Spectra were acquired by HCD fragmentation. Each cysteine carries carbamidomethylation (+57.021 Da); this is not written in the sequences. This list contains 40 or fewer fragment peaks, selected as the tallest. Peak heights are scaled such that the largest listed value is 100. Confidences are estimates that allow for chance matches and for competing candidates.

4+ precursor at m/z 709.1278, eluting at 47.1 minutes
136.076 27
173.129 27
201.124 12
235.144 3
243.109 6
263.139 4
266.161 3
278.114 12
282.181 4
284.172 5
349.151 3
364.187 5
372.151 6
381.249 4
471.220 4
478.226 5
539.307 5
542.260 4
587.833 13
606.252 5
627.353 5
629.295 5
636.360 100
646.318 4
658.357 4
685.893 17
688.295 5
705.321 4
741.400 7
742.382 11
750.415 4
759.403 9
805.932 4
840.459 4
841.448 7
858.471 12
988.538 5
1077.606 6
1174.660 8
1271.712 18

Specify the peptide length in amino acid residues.
Residue count: 25.

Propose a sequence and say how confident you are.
{"SLYNPAIVYANQEVPPPVEQQLVHK": "confident"}

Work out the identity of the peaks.
284.17: y2, 1077.61: y9, 539.31: y9^2, 1174.66: y10, 587.83: y10^2, 1271.71: y11, 636.36: y11^2, 685.89: y12^2, 750.42: y13^2, 201.12: b2, 364.19: b3, 478.23: b4, 646.32: b6, 759.40: b7, 858.47: b8, 266.16: y2-H2O, 627.35: y11-H2O^2, 805.93: y14-NH3^2, 629.30: b6-NH3, 741.40: b7-H2O, 742.38: b7-NH3, 840.46: b8-H2O, 841.45: b8-NH3, 173.13: a2, 235.14: int VY-CO, 243.11: int NQ, 263.14: int VY, 278.11: int YN, 282.18: int PAI, 349.15: int YAN, 372.15: int NQE, 381.25: int PAIV, 471.22: int NQEV, 136.08: imm(Y)

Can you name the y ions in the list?
y2, y9, y10, y11, y12 and y13.

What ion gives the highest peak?
Assignment for m/z 636.360: y11^2, i.e. the last 11 residues (PPPVEQQLVHK), charge 2+.

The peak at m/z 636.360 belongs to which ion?
The annotation at m/z 636.360 is y11^2, which stands for the last 11 residues (PPPVEQQLVHK), charge 2+.

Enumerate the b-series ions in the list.
b2, b3, b4, b6, b7 and b8.